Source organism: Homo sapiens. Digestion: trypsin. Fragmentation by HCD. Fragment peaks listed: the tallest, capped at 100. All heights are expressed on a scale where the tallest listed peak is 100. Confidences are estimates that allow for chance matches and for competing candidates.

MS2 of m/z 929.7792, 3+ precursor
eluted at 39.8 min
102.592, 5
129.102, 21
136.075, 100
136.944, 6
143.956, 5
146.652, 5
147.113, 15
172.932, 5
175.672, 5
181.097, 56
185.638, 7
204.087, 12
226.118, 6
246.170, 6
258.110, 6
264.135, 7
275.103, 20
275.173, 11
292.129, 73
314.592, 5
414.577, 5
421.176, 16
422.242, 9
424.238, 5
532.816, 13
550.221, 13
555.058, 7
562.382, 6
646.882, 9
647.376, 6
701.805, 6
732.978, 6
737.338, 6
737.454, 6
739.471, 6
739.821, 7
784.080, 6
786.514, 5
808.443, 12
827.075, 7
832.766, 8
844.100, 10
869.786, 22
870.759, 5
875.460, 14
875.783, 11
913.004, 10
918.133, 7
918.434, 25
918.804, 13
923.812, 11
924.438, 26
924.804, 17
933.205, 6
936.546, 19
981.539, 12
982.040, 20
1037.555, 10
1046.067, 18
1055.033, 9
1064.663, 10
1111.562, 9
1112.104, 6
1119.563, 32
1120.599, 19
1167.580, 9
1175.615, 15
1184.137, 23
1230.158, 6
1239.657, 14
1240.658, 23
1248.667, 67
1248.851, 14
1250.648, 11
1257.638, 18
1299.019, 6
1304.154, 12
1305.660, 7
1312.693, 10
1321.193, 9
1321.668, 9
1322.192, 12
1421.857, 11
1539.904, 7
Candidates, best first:
- YQEEFEHFQQELDKKKEEFQK, highly likely
Modifications: none
Molecular formula: C126H183N31O41
Calculated monoisotopic mass: 2786.3188 Da
Precursor error: -1.1 ppm
Intensity explained: 29%
Cleavages seen: 7 of 20
From protein: Protein ERGIC-53 (LMAN1, P49257)
Observed mass: 2786.316 Da
Residues the ladder does not order: Y1-Q2, F5-D13, K14-E18
Matched peaks: y1 at 147.11 | y2 at 275.17 | y3 at 422.24 | y8^2 at 532.82 | y17^2 at 1119.56 | b2 at 292.13 | b3 at 421.18 | b4 at 550.22 | y1-H2O at 129.10 | y20-NH3^2 at 1304.15 | b2-NH3 at 275.10 | a2 at 264.14 | Imm-Y at 136.08